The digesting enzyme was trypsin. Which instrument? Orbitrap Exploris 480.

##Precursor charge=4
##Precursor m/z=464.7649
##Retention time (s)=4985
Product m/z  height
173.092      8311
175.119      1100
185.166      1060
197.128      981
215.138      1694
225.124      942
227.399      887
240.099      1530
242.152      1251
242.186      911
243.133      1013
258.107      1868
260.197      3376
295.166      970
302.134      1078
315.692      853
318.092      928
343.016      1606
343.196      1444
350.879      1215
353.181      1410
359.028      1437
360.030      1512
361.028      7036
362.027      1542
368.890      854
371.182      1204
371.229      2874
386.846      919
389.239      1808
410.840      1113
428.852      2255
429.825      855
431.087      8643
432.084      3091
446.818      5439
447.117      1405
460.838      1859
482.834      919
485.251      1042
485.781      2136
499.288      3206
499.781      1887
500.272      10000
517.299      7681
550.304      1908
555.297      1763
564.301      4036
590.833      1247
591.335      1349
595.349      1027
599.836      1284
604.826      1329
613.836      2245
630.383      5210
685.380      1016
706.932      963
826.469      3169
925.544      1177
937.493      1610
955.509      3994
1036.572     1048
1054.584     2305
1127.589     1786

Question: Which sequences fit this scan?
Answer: TAEKKPTELEVLQEIK [firm]

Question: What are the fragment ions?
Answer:
500.272 → y4-NH3
173.092 → b2
517.299 → y4
630.383 → y5
564.301 → b10++
260.197 → y2
499.288 → y4-H2O
371.229 → y3-H2O
613.836 → b11++
499.781 → b9++
389.239 → y3
1127.589 → b10
555.297 → b10-H2O++
604.826 → b11-H2O++
302.134 → b3
242.186 → y2-H2O
315.692 → y5++